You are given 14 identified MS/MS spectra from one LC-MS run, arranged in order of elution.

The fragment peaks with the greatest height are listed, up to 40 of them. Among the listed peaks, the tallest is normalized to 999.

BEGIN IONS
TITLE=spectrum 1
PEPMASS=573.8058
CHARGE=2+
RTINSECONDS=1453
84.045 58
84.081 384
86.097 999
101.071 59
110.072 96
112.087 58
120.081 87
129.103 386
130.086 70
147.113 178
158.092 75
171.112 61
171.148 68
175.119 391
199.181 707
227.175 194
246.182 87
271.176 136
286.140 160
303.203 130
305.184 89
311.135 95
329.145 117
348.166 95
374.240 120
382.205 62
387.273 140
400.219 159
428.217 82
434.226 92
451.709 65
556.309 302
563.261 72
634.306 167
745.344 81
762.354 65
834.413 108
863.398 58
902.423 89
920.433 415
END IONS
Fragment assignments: E-H2O immonium = 84.045 | K-NH3 immonium = 84.081 | L/I immonium = 86.097 | Q immonium = 101.071 | y1-H2O = 129.103 | y1-NH3 = 130.086 | y1 = 147.113 | int LG = 171.112 | a2 = 199.181 | b2 = 227.175 | y3 = 305.184 | int QAE-H2O = 311.135 | int QAE = 329.145 | int LGTQ = 400.219 | y4 = 434.226 | y9-H2O 2+ = 451.709 | y5 = 563.261 | y6 = 634.306 | y7-NH3 = 745.344 | y7 = 762.354 | y9-H2O = 902.423 | y9 = 920.433
Hits: {"LLGTQAEESAK": 0.99}
Precursor error: +3.7 ppm; Explained intensity: 67%; Order not fixed by the main ion series: G3-T4, S9-A10

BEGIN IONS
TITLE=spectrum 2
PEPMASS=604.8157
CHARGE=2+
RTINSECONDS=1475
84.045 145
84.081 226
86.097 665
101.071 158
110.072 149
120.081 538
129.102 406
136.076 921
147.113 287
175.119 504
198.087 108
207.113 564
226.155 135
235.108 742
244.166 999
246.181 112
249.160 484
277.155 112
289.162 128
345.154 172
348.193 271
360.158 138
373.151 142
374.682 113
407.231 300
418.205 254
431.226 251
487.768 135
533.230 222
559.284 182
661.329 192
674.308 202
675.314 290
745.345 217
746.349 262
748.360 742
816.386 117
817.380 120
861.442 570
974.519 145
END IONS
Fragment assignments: Q-NH3 immonium = 84.045 | K-NH3 immonium = 84.081 | L/I immonium = 86.097 | Q immonium = 101.071 | y1-H2O = 129.102 | Y immonium = 136.076 | y1 = 147.113 | y2-H2O = 226.155 | y2 = 244.166 | a2 = 249.160 | b2 = 277.155
Hits: {"YIQTDGSTVPK": 0.90}
Precursor error: +6.9 ppm; Explained intensity: 37%; From protein: Lipoprotein LpqB (lpqB, A0ABY6I5Z9); Taxon: Streptomyces peucetius; Order not fixed by the main ion series: Y1-I2, Q3-V9
Probably mixed in: EGGFAADGETPR (2+, m/z 603.78): y1 = 175.119 | y5 = 559.284 | y6 = 674.308 | y7 = 745.345 | y8 = 816.386

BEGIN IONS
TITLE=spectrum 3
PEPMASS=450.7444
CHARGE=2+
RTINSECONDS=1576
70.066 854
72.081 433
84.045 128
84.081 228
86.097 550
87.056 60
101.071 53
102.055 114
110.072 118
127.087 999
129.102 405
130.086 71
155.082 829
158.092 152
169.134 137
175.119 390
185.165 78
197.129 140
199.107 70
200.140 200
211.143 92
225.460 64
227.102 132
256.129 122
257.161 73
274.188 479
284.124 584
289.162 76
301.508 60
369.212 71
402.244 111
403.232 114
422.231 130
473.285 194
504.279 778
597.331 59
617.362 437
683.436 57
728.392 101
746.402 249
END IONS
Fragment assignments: P immonium = 70.066 | V immonium = 72.081 | E-H2O immonium = 84.045 | L/I immonium = 86.097 | E immonium = 102.055 | a2 = 127.087 | b2 = 155.082 | y1-NH3 = 158.092 | y1 = 175.119 | int PE-CO = 199.107 | int PE = 227.102 | a3 = 256.129 | y2-NH3 = 257.161 | y2 = 274.188 | b3 = 284.124 | y3 = 403.232 | y7 2+ = 422.231 | y4 = 504.279 | y5 = 617.362 | y6-H2O = 728.392 | y6 = 746.402
Hits: {"GPEITEVR": 0.99}
Precursor error: +3.3 ppm; Explained intensity: 77%; From protein: DUF3710 domain-containing protein (OGH68_28015, A0ABY6IG91); Taxon: Streptomyces peucetius; Order not fixed by the main ion series: none

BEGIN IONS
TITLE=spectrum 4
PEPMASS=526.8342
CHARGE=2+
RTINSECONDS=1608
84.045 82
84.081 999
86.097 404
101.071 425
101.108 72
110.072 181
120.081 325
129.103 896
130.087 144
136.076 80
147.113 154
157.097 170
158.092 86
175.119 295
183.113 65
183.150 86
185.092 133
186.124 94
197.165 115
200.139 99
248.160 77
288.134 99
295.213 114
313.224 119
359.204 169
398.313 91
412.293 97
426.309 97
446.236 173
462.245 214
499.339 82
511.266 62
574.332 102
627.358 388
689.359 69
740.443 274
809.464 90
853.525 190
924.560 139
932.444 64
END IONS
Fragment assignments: K-NH3 immonium = 84.081 | L/I immonium = 86.097 | a1 = 101.108 | y1-NH3 = 158.092 | y1 = 175.119 | b2-NH3 = 183.113 | b2 = 200.139 | b3-H2O = 295.213 | b3 = 313.224 | a4 = 398.313 | b4 = 426.309 | y6-NH3 = 511.266 | y7 = 627.358 | y8 = 740.443 | y9 = 853.525 | y10 = 924.560
Hits: {"KALIVPGGAAR": 0.99}
Precursor error: +3.4 ppm; Explained intensity: 46%; Order not fixed by the main ion series: V5-A10

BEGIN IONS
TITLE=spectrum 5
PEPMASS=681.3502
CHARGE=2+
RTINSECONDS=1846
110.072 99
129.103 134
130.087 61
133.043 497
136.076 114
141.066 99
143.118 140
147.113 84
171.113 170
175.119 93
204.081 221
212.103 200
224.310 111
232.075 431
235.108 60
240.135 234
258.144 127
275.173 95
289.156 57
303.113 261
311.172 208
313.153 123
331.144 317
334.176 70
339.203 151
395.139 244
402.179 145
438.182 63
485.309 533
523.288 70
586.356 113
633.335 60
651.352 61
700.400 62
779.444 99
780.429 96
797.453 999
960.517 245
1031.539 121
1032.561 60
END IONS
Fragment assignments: y1-H2O = 129.103 | y1-NH3 = 130.087 | C(cam) immonium = 133.043 | Y immonium = 136.076 | a2 = 143.118 | y1 = 147.113 | b2 = 171.113 | int AC[Carbamidomethyl]-CO = 204.081 | int PN = 212.103 | int AC[Carbamidomethyl] = 232.075 | int AY = 235.108 | y2-NH3 = 258.144 | y2 = 275.173 | int AC[Carbamidomethyl]A = 303.113 | int PNT = 313.153 | b3 = 331.144 | int PLQ = 339.203 | int C[Carbamidomethyl]AY = 395.139 | b4 = 402.179 | y4 = 485.309 | int PNTPL = 523.288 | y5 = 586.356 | int PNTPLQ = 651.352 | y6 = 700.400 | y7-H2O = 779.444 | y7-NH3 = 780.429 | y7 = 797.453 | y8 = 960.517
Hits: {"VAC[Carbamidomethyl]AYPNTPLQK": 0.99}
Precursor error: +3.6 ppm; Explained intensity: 82%; From protein: ABC transporter substrate-binding protein (OGH68_22465, A0ABY6IB75); Taxon: Streptomyces peucetius; Order not fixed by the main ion series: V1-A2, P9-L10

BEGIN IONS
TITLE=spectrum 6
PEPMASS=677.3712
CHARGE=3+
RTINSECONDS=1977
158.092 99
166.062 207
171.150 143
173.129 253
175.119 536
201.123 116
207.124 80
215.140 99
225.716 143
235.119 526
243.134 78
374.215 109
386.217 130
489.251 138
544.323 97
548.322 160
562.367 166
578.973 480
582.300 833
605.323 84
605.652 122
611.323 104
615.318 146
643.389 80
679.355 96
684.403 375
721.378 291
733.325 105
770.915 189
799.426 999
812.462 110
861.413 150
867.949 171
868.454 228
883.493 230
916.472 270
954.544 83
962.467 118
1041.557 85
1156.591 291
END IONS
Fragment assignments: y1-NH3 = 158.092 | a2 = 171.150 | y1 = 175.119 | y6 2+ = 386.217 | y17 3+ = 578.973 | y18 3+ = 611.323 | y5 = 615.318 | y14 2+ = 721.378 | y15 2+ = 770.915 | y16 2+ = 799.426 | y17 2+ = 867.949 | y7-H2O = 868.454 | y18 2+ = 916.472
Hits: {"VVPHGVSLGLGGADRPSQQR": 0.90}
Precursor error: +4.9 ppm; Explained intensity: 43%; Order not fixed by the main ion series: S7-D14, P16-Q19

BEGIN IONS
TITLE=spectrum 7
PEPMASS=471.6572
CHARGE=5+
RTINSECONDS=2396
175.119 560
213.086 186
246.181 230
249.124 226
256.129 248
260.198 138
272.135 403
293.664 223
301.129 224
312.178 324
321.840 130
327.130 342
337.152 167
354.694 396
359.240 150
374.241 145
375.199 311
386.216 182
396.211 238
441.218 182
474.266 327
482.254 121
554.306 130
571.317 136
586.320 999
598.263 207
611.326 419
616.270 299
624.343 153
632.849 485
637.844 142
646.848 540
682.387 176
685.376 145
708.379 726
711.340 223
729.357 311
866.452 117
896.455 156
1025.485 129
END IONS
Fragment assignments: y1 = 175.119 | int DP = 213.086 | b4 2+ = 249.124 | int PGT = 256.129 | b2 = 272.135 | y2 = 312.178 | y9 3+ = 321.840 | y6 2+ = 354.694 | y7-H2O 2+ = 396.211 | y3 = 441.218 | y9 2+ = 482.254 | y4 = 554.306 | y16 3+ = 586.320 | y5 = 611.326 | b11-H2O 2+ = 637.844 | b11 2+ = 646.848 | y6 = 708.379 | y8 = 866.452
Hits: {"RDPQTLARPWAVPGTPGLEHR": 0.99}
Precursor error: +3.9 ppm; Explained intensity: 56%; From protein: 2-oxoacid:acceptor oxidoreductase subunit alpha (OGH68_21405, A0ABY6I9T6); Taxon: Streptomyces peucetius; Order not fixed by the main ion series: R1-D2, P3-Q4, L6-A11, G14-T15

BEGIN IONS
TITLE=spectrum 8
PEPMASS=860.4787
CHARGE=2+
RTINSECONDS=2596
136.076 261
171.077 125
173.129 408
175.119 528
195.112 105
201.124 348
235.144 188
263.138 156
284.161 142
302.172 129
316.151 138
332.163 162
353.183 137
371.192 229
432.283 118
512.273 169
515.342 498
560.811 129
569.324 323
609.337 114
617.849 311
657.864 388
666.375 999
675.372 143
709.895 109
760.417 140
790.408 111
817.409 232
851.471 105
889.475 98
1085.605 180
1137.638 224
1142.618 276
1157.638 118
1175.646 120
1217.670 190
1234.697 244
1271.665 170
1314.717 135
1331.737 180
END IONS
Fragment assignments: a2 = 173.129 | y1 = 175.119 | int PP = 195.112 | b2 = 201.124 | b3-H2O = 284.161 | b3 = 302.172 | b4-H2O = 371.192 | y4 = 515.342 | y10-NH3 2+ = 560.811 | y10 2+ = 569.324 | y11-NH3 2+ = 609.337 | y11 2+ = 617.849 | y12-NH3 2+ = 657.864 | y12 2+ = 666.375 | y13 2+ = 709.895 | y14 2+ = 760.417 | precursor-H2O 2+ = 851.471 | y10 = 1137.638 | y11-NH3 = 1217.670 | y11 = 1234.697 | y12-NH3 = 1314.717 | y12 = 1331.737
Hits: {"SITSPPPPEALDALRR": 0.90}
Precursor error: +6.6 ppm; Explained intensity: 67%; From protein: Helix-turn-helix domain-containing protein (OGH68_12710, A0ABY6I5Z3); Taxon: Streptomyces peucetius; Order not fixed by the main ion series: S1-I2, P7-D12, A13-R15

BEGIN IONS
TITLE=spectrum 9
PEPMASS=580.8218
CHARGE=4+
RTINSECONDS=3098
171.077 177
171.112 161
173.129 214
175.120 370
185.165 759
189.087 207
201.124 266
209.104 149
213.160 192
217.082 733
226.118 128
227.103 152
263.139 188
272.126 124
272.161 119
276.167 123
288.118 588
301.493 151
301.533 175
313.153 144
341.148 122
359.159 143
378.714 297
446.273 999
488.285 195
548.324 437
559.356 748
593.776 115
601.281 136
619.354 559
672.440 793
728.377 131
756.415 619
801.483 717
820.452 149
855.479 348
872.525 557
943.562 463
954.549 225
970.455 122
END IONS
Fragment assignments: y1 = 175.120 | a2 = 185.165 | b2 = 213.160 | int SLA = 272.161 | int GGPE = 341.148 | y6 2+ = 378.714 | y4 = 548.324 | y5 = 619.354 | y6 = 756.415 | y15 2+ = 820.452 | y7 = 855.479 | y8 = 954.549
Hits: {"VLGGPEKDADLSLAVVHAPYLR": 0.90}
Precursor error: -0.3 ppm; Explained intensity: 32%; From protein: Metallophosphoesterase (OGH68_19990, A0ABY6ICC9); Taxon: Streptomyces peucetius; Order not fixed by the main ion series: V1-L2, G3-K7, D8-A14, P19-L21

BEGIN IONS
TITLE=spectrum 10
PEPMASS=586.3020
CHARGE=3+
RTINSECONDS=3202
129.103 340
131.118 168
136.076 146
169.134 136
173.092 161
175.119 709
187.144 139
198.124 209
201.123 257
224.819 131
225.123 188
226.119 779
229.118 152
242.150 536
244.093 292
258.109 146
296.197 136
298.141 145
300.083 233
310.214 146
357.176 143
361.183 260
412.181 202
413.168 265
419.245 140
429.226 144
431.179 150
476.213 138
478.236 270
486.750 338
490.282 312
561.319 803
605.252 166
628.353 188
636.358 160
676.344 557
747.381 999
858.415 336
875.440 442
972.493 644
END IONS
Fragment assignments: y1 = 175.119 | int PQ-CO = 198.124 | int SL = 201.123 | b2-NH3 = 225.123 | int PQ = 226.119 | int LD = 229.118 | b2 = 242.150 | int ADA = 258.109 | int PQAD = 412.181 | y3 = 419.245 | int LDDS = 431.179 | y9-NH3 2+ = 478.236 | y9 2+ = 486.750 | y4 = 490.282 | y5 = 561.319 | y6 = 676.344 | y7 = 747.381 | y8-NH3 = 858.415 | y8 = 875.440 | y9 = 972.493
Hits: {"LQLDDSLPQADAALMR": 0.99}
Precursor error: +0.9 ppm; Explained intensity: 69%; Order not fixed by the main ion series: L1-Q2, L3-L7, L14-M15
Probably mixed in: AGDIVTLKEILEDGER (3+, m/z 586.65): b3 = 244.093 | b4 = 357.176 | y3 = 361.183 | y4 = 476.213 | y5 = 605.252

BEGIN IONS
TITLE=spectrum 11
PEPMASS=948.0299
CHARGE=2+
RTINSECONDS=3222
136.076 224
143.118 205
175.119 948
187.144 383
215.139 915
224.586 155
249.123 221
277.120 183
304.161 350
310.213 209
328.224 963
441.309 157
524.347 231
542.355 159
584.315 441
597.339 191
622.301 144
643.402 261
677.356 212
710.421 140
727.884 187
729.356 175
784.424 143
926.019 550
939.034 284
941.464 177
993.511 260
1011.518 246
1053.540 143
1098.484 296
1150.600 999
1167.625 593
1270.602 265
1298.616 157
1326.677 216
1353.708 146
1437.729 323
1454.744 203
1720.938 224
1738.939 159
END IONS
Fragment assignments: y1 = 175.119 | a2 = 187.144 | b2 = 215.139 | b3-H2O = 310.213 | b3 = 328.224 | b4 = 441.309 | b5-H2O = 524.347 | b5 = 542.355 | y11 2+ = 584.315 | y5 = 643.402 | y12 2+ = 677.356 | b6-H2O = 710.421 | y13 2+ = 727.884 | y14 2+ = 784.424 | precursor-H2O 2+ = 939.034 | y10-NH3 = 1053.540 | y11-NH3 = 1150.600 | y11 = 1167.625 | y12 = 1353.708 | y13-NH3 = 1437.729 | y13 = 1454.744 | b16 = 1720.938
Hits: {"TLLITWPGSGPENVVRR": 0.90}
Precursor error: +1.5 ppm; Explained intensity: 66%; Order not fixed by the main ion series: T1-L2, P7-E12, N13-R16

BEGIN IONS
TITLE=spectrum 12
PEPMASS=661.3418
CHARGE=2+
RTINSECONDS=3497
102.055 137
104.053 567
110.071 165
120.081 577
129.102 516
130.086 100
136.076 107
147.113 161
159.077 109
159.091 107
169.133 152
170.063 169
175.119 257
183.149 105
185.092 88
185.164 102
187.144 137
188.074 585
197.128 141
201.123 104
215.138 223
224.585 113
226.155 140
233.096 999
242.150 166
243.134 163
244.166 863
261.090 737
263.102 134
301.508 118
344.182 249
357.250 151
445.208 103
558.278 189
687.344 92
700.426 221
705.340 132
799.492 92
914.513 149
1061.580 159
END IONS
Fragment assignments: E immonium = 102.055 | M immonium = 104.053 | F immonium = 120.081 | y1-H2O = 129.102 | y1-NH3 = 130.086 | y1 = 147.113 | int TI-CO = 187.144 | int TI-H2O = 197.128 | int VT = 201.123 | int TI = 215.138 | y2-H2O = 226.155 | a2 = 233.096 | int IE = 243.134 | y2 = 244.166 | b2 = 261.090 | int FD = 263.102 | int TIE = 344.182 | y3 = 357.250 | y6 = 700.426 | y7 = 799.492 | y8 = 914.513 | y9 = 1061.580
Hits: {"MEFDVTIEIPK": 0.99}
Precursor error: +4.2 ppm; Explained intensity: 70%; From protein: Inorganic pyrophosphatase (ppa, A0ABY6IHV6); Taxon: Streptomyces peucetius; Order not fixed by the main ion series: M1-E2, T6-E8

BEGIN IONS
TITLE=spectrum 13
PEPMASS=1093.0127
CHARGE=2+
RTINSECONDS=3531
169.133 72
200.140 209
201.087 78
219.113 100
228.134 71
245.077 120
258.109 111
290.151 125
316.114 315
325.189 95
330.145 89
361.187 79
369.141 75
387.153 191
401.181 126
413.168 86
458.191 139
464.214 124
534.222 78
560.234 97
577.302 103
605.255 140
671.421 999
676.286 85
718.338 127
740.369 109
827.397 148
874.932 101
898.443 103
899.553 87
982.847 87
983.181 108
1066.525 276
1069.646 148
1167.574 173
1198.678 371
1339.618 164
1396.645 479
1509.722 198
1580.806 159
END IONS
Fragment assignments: y2-H2O = 200.140 | int LGG = 228.134 | b3 = 258.109 | int AFA = 290.151 | int ADE = 316.114 | b4-H2O = 369.141 | b4 = 387.153 | b5 = 458.191 | y4 = 464.214 | y5 = 577.302 | b6 = 605.255 | b7 = 676.286 | y6 = 740.369 | y7 = 827.397 | y8 = 898.443 | y10 = 1066.525 | y11 = 1167.574 | y13 = 1339.618 | y14 = 1396.645 | y15 = 1509.722
Hits: {"AADEAFALGGDTPAASYLDMAK": 0.99}
Precursor error: +2.9 ppm; Explained intensity: 51%; From protein: biotin carboxylase (OGH68_23045, A0ABY6IAS3); Taxon: Streptomyces peucetius; Order not fixed by the main ion series: A1-D3, G10-D11, P13-A14, D19-K22

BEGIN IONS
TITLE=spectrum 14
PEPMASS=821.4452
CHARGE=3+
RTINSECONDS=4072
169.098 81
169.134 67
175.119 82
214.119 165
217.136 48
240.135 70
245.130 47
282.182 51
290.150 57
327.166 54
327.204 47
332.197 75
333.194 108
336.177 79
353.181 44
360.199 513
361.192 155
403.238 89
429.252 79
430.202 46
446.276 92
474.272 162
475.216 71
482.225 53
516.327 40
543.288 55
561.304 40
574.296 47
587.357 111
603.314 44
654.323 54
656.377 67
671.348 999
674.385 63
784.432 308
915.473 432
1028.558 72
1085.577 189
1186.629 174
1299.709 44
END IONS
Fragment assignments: int PA = 169.098 | y1 = 175.119 | b3 = 214.119 | int IM-CO = 217.136 | int PAA = 240.135 | int IM = 245.130 | int AAF = 290.150 | int SPAA = 327.166 | int AFL = 332.197 | y7 2+ = 336.177 | y4 = 360.199 | a5 = 446.276 | b5 = 474.272 | y11 2+ = 543.288 | y6 = 574.296 | b6 = 587.357 | int PAASYL = 603.314 | y7-NH3 = 654.323 | b7-H2O = 656.377 | y7 = 671.348 | b7 = 674.385 | y8 = 784.432 | y9 = 915.473 | y10 = 1028.558 | y11 = 1085.577 | y12 = 1186.629 | y13 = 1299.709
Hits: {"AAAFLLSPAASYLTGIMLPVDGGAR": 0.99}
Precursor error: +4.0 ppm; Explained intensity: 82%; From protein: SDR family oxidoreductase (OGH68_07975, A0ABY6I3E0); Taxon: Streptomyces peucetius; Order not fixed by the main ion series: F4-L5, P8-Y12, V20-D21, G22-A24

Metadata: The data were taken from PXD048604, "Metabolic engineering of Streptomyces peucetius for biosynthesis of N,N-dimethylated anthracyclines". The sample was prepared from Streptomyces peucetius subsp. caesius. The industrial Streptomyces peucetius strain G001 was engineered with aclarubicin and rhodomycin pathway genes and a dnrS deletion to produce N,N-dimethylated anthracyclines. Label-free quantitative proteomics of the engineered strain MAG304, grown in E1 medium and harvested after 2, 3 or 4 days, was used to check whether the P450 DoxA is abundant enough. Proteins were cut into peptides with trypsin. Fragment spectra were generated by HCD and measured on Q Exactive HF.